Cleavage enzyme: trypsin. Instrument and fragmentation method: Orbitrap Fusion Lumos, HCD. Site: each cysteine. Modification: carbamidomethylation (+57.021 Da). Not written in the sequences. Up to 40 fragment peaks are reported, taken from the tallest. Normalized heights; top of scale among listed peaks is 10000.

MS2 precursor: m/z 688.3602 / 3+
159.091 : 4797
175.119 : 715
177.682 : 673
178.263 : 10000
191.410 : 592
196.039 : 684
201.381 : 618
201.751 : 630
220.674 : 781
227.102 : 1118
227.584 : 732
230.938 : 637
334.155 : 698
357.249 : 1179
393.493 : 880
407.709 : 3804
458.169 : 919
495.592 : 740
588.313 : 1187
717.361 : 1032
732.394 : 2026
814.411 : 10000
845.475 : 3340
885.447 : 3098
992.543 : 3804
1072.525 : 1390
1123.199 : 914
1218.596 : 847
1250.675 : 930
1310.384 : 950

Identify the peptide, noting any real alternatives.
KEDLVFIFWAPECAPLK
How sure: 0.99
Runners-up: none

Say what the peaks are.
357.249 (y3); 588.313 (y5); 717.361 (y6); 814.411 (y7); 407.709 (y7²⁺); 885.447 (y8); 1218.596 (y10); 732.394 (b6); 845.475 (b7); 992.543 (b8); 227.102 (internal-PE); 334.155 (internal-FW); 458.169 (internal-APEC); 159.091 (imm(W))

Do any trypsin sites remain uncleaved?
Number missed: 1, directly after K1.

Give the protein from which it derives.
Cofilin 1 (A0A096P5B3, Papio anubis), residues 96 to 112.

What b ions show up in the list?
b6, b7 and b8.